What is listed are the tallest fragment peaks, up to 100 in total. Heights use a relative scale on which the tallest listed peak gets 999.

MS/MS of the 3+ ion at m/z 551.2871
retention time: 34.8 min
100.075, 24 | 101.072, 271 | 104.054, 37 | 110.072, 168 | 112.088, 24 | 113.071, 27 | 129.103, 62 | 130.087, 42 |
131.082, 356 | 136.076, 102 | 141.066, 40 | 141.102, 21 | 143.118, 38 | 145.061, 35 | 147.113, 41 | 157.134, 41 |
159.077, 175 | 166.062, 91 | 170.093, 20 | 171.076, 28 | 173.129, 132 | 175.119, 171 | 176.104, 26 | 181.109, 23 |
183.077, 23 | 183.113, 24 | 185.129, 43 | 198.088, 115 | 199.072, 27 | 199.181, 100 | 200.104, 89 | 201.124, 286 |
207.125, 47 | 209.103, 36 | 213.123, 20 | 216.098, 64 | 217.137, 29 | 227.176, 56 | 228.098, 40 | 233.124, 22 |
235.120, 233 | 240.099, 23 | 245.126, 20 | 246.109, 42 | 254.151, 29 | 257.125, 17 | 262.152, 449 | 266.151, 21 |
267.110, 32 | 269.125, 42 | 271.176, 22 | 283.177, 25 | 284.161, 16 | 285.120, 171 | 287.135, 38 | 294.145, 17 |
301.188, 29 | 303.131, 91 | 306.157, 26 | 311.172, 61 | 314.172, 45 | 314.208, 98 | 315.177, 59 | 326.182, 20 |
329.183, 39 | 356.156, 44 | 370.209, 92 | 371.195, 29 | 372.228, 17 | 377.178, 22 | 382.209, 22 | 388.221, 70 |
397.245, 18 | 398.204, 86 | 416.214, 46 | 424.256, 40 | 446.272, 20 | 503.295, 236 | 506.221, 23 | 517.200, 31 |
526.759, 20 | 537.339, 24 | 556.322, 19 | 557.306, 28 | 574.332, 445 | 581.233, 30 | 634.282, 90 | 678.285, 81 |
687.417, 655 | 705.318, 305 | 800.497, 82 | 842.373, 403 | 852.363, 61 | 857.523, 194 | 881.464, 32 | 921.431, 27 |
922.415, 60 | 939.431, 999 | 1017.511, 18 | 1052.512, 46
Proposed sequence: SAQSILIPHAQEDSR
Confidence: very high, 99%
Not ruled out: nothing close
Calculated mass: 1650.8325 Da; Precursor error: +4.2 ppm; Intensity explained: 44%; Bond coverage: 11 of 14; Neutral mass: 1650.839 Da; Residues the ladder does not order: S1-A2, S4-L6
Assignments:
y8+ 939.431
y2+ 262.152
y7+ 842.373
a2+ 131.082
y6+ 705.318
immonium Q 101.072
b2+ 159.077
y1+ 175.119
immonium H 110.072
int. SIL 314.208
y5+ 634.282
int. PHAQED 678.285
int. QSI-H2O 311.172
y9+ 1052.512
b4-H2O+ 356.156
b3-H2O+ 269.125
b2-H2O+ 141.066
int. QSI 329.183
b3+ 287.135
int. PHA 306.157
immonium R-NH3 112.088
y4+ 506.221
y3+ 377.178
y9++ 526.759
y2-NH3+ 245.126
Further peaks fit a co-eluting peptide: SGTGIIAGGTIR, 2+, precursor 551.82. Ions: b2+ 145.061, b3+ 246.109, b4+ 303.131, b5+ 416.214, y4+ 446.272, y5+ 503.295, y6+ 574.332, y7+ 687.417, y8+ 800.497, y9+ 857.523

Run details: Conditions of this sample: material: cell pellet. The proteins had been digested by trypsin. Acquisition was done on Q Exactive.